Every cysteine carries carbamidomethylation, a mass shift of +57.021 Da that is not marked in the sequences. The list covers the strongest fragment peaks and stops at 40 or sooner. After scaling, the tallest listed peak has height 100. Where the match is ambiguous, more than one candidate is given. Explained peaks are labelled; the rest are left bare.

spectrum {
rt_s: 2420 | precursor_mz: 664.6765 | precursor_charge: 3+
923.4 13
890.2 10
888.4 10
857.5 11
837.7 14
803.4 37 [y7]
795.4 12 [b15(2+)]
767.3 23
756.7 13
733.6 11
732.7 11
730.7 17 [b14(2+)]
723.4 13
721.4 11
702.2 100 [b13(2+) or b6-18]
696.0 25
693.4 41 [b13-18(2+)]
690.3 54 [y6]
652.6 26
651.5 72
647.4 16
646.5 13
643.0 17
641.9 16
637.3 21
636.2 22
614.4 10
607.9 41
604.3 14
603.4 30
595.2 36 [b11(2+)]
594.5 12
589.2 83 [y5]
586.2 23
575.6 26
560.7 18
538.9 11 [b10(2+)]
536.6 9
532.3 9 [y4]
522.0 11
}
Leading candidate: TNNM(ox)KDGIVSLITGET(fo)VR
Match confidence: very likely, 85%
Modifications: oxidation on M4 and formylation on T16 | Mass error: +4.2 ppm | Backbone bonds with an ion: 6 of 17 | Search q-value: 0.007 | Species: Trichococcus patagoniensis

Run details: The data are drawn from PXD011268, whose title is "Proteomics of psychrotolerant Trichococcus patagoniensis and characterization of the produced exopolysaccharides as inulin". This one is from Trichococcus patagoniensis. Conditions of this sample: strain: DSM 18806T; material: cells; treatment: growth at 30 °C; extract: French press lysate, in-gel tryptic digest; fraction: gel slice a. Protein cleavage by trypsin. The spectra come from LTQ Orbitrap, and fragmentation was by CID. Fragments were measured at unit resolution, so match them within 0.5 m/z.